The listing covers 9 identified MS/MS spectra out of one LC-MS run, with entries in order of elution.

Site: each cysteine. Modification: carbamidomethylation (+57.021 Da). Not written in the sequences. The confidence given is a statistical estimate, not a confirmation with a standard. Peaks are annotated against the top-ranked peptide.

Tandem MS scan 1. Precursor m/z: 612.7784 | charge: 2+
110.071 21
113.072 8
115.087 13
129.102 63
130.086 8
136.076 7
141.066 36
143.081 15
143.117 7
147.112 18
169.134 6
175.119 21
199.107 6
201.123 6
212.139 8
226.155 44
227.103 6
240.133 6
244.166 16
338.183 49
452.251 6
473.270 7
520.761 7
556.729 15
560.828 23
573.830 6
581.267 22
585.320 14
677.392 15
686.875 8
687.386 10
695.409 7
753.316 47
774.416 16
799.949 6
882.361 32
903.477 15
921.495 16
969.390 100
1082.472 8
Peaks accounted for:
  175.12 y1
  338.18 y2
  581.27 y4
  753.32 y6
  882.36 y7
  969.39 y8
  1082.47 y9
  143.08 b2
  115.09 a2
  201.12 internal IS
  136.08 Imm-Y
Call: AAISEGDQDYR
Conf.: 99%

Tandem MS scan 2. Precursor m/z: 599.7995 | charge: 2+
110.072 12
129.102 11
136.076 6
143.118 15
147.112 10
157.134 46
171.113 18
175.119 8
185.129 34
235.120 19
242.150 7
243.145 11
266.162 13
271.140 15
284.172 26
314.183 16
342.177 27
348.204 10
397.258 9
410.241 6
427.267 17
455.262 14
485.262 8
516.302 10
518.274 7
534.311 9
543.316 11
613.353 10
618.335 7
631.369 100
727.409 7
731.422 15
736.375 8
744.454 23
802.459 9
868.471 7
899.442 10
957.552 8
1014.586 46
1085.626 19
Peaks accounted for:
  147.11 y1
  518.27 y4
  736.38 y6
  899.44 y7
  171.11 b2
  129.10 y1-H2O
  143.12 a2
  110.07 Imm-H
  136.08 Imm-Y
Call: VAEYAFHYAK
Conf.: 90%

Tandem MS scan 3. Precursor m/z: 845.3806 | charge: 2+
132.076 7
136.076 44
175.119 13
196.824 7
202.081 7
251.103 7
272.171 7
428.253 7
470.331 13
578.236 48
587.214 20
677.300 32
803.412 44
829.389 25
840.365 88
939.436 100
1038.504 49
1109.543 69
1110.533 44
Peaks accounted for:
  175.12 y1
  578.24 y5
  677.30 y6
  840.37 y7
  939.44 y8
  1038.50 y9
  1109.54 y10
  251.10 b2
  202.08 internal SN
  136.08 Imm-Y
Call: YSNSEAVVYVGCGER
Conf.: 99%

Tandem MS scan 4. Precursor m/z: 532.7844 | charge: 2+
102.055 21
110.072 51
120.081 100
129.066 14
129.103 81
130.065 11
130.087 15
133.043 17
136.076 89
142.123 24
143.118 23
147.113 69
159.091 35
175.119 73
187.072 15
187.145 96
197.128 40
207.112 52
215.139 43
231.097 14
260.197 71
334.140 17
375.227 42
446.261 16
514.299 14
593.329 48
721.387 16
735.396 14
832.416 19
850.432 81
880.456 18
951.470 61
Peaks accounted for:
  147.11 y1
  260.20 y2
  375.23 y3
  446.26 y4
  593.33 y5
  721.39 y6
  850.43 y7
  951.47 y8
  215.14 b2
  129.10 y1-H2O
  130.09 y1-NH3
  832.42 y7-H2O
  197.13 b2-H2O
  187.15 a2
  187.07 internal AD
  231.10 internal TE
  334.14 internal FAD
  102.06 Imm-E
  120.08 Imm-F
Call: ITEQFADLK
Conf.: 99%

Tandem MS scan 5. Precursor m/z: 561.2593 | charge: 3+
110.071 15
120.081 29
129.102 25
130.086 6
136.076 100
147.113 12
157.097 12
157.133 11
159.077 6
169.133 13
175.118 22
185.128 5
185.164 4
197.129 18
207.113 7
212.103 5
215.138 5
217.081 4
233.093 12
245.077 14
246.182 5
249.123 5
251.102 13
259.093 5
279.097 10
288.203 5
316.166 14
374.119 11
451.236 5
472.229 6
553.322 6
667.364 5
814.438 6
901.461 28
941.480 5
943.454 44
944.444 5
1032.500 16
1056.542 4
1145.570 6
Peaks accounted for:
  175.12 y1
  288.20 y2
  553.32 y4
  667.36 y5
  814.44 y6
  901.46 y7
  451.24 y7^2
  1032.50 y8
  1145.57 y9
  279.10 b2
  251.10 a2
  217.08 internal DE-CO
  245.08 internal DE
  259.09 internal EE
  374.12 internal DEE
  110.07 Imm-H
  120.08 Imm-F
  136.08 Imm-Y
Call: YDEELMSFNHQIR
Conf.: 99%

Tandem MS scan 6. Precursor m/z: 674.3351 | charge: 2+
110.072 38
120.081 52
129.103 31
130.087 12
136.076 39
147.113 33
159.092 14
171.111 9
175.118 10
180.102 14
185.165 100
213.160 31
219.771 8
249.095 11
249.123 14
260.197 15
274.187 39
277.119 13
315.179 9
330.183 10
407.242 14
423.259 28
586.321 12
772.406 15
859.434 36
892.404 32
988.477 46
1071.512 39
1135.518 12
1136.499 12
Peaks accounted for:
  147.11 y1
  260.20 y2
  423.26 y3
  586.32 y4
  772.41 y5
  859.43 y6
  988.48 y7
  1135.52 y8
  213.16 b2
  129.10 y1-H2O
  130.09 y1-NH3
  1071.51 y8-CH4SO
  185.17 a2
  136.08 Imm-Y
  159.09 Imm-W
Call: VLM[Oxidation]ESWYYLK
Conf.: 99%

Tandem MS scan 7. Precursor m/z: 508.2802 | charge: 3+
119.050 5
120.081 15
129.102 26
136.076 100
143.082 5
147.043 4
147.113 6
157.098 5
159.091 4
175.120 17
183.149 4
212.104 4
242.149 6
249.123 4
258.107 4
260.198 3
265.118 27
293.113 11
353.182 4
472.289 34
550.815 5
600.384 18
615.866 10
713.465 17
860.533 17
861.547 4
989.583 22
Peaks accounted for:
  175.12 y1
  472.29 y4
  600.38 y5
  713.47 y6
  860.53 y7
  989.58 y8
  615.87 y10^2
  293.11 b2
  550.82 y9-NH3^2
  265.12 a2
  242.15 internal LQ
  258.11 internal QE
  120.08 Imm-F
  136.08 Imm-Y
Call: YELQEFLKPSLR
Conf.: 99%

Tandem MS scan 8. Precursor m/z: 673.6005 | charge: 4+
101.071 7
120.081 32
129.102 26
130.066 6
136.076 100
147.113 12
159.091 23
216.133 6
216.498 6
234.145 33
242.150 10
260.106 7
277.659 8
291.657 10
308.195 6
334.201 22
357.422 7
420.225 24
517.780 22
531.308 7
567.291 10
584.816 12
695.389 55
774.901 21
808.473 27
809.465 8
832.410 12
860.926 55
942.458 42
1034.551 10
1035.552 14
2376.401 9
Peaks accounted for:
  147.11 y1
  234.15 y2
  420.23 y3
  567.29 y4
  774.90 y13^2
  832.41 y14^2
  860.93 y15^2
  942.46 y16^2
  260.11 b2
  291.66 b5^2
  695.39 b6
  808.47 b7
  129.10 y1-H2O
  216.13 y2-H2O
  308.20 internal PPI
  120.08 Imm-F
  136.08 Imm-Y
  159.09 Imm-W
Call: CVKPPIIYGDVSRPNPMTVFWSK
Conf.: 99%

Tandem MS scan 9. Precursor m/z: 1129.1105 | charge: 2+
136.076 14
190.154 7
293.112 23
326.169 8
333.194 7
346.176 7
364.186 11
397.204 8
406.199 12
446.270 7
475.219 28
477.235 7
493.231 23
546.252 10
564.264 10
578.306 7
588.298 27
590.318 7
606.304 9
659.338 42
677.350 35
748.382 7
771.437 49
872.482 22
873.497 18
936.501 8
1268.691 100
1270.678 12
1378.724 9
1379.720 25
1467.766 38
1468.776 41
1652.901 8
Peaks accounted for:
  333.19 y2
  446.27 y3
  771.44 y6
  872.48 y7
  1268.69 y11
  1467.77 y13
  364.19 b3
  493.23 b4
  606.30 b5
  677.35 b6
  1378.72 y12-H2O
  1379.72 y12-NH3
  346.18 b3-H2O
  475.22 b4-H2O
  588.30 b5-H2O
  659.34 b6-H2O
  1468.78 b14-H2O
  293.11 internal YE
  326.17 internal PEV
  397.20 internal PALD
  406.20 internal IYE
  477.24 internal YELA
  136.08 Imm-Y
Call: SIYELAIAQPALDTPEVLWK
Conf.: 99%

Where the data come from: Protease used: trypsin. The mass spectrometer used for acquisition was Q Exactive.